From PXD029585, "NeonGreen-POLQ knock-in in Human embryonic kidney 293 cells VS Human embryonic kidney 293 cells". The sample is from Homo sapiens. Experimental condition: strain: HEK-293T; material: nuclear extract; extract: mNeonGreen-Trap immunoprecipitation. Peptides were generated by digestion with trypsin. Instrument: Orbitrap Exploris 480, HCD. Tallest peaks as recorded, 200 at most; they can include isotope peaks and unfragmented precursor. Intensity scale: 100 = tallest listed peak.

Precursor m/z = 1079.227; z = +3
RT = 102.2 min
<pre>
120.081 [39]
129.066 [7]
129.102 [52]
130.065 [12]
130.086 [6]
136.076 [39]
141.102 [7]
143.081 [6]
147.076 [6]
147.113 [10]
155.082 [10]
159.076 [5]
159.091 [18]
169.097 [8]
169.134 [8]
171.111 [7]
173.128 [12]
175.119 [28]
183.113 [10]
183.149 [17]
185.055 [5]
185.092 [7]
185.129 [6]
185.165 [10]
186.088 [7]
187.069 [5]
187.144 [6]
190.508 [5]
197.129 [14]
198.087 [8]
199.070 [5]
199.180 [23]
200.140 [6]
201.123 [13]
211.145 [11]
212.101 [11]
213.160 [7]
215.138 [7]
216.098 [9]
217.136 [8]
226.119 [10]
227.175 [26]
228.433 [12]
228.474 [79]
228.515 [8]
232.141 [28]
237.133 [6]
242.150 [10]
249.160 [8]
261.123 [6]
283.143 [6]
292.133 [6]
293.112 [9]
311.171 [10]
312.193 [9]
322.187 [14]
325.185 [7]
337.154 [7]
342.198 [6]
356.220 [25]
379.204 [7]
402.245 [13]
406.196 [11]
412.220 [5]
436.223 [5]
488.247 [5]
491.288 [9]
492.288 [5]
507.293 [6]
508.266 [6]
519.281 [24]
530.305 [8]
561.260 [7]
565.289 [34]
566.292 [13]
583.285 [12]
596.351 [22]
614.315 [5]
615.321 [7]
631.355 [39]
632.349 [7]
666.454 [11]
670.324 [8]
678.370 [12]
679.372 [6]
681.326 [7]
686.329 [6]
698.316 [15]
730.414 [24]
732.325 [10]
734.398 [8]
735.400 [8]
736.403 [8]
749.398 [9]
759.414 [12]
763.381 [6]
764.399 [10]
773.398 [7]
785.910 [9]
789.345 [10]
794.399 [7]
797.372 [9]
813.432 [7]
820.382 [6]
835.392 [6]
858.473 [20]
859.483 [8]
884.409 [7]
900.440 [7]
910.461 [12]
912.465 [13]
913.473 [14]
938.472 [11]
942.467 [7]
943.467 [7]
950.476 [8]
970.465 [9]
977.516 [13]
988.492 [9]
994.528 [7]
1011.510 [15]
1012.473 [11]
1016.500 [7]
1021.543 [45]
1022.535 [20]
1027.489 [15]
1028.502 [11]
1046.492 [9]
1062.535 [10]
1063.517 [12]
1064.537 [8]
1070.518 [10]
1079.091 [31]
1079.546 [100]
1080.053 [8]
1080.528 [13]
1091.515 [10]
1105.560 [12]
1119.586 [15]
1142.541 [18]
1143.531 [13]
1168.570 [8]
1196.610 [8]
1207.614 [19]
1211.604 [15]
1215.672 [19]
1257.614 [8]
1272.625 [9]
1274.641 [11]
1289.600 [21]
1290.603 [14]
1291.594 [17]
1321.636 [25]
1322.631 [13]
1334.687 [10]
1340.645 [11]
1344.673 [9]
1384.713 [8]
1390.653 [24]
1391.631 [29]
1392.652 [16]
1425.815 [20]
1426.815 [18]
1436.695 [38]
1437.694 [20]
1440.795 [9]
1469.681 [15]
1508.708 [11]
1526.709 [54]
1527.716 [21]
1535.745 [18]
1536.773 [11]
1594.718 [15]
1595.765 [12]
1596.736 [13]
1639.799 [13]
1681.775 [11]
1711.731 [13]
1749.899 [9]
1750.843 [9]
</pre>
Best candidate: VMKEFVGGNTPNVLTLVDNWYQVTQGIGR (90%)
Modified residues: none; Formula: C145H227N39O43S; Calculated monoisotopic mass: 3234.6496 Da; Share of listed intensity explained: 21%; Bonds covered: 17 of 28; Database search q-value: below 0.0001; Organism: Homo sapiens; Order not fixed by the main ion series: V1-E4, F5-V6, G7-T10, P11-N12, V13-L14, D18-N19, G26-I27
Peak identities:
- F immonium, 120.081
- Y immonium, 136.076
- W immonium, 159.091
- y1, 175.119
- y2, 232.141
- internal PNV, 311.171
- y4, 402.245
- internal TPNV, 412.220
- b4, 488.247
- y5, 530.305
- y6-NH3, 614.315
- y6, 631.355
- y7, 730.414
- b6, 734.398
- b7-H2O, 773.398
- b15-NH3 2+, 785.910
- b15 2+, 794.399
- y8, 858.473
- y8 M+1, 859.483
- y9, 1021.543
- b10-NH3, 1046.492
- b10, 1063.517
- y10, 1207.614
- b12-NH3, 1257.614
- b12, 1274.641
- b24-H2O 2+, 1344.673
- y12, 1436.695
- y12 M+1, 1437.694
- y13, 1535.745
- y15, 1749.899